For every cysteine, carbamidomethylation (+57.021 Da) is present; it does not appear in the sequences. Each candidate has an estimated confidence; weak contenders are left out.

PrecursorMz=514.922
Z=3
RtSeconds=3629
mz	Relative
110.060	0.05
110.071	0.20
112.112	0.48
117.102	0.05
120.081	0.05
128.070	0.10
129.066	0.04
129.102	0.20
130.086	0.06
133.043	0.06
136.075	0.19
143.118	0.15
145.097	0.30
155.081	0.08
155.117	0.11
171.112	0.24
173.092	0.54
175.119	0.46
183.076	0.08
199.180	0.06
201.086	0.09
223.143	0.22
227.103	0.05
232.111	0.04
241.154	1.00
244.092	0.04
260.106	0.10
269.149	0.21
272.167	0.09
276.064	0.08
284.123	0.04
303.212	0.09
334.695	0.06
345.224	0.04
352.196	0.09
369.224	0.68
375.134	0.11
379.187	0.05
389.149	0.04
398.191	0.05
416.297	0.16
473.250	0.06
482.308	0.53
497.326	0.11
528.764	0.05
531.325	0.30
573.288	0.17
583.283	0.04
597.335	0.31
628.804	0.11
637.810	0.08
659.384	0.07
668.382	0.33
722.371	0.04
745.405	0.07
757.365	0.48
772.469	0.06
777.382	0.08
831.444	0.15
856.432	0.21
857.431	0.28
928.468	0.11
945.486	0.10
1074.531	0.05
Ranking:
1. (+26.02)-ELEAENYHDIKR, probability 85%
Modifications: an acetaldehyde adduct on the N-terminus | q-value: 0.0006 | Protein's organism: Mus musculus | Observed mass: 1541.744 Da
Peaks accounted for: immonium H 110.071 | a1+ 128.070 | immonium Y 136.075 | y1+ 175.119 | a2+ 241.154 | b2+ 269.149 | y2+ 303.212 | y5++ 334.695 | b3+ 398.191 | y3+ 416.297 | y7++ 473.250 | y8-H2O++ 528.764 | y4+ 531.325 | y9++ 573.288 | y10-H2O++ 628.804 | y10++ 637.810 | y5+ 668.382 | y6+ 831.444 | y7-NH3+ 928.468 | y7+ 945.486 | y8+ 1074.531

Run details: Derived from Mus musculus. Sample details: material: whole brain lysate immunoprecipitate; treatment: anti-Gαo IP, GTPγS; dose: 100 µM nucleotide; extract: gel plug in-gel tryptic digest. The digest was prepared with trypsin. Acquisition: HCD on Q Exactive Plus.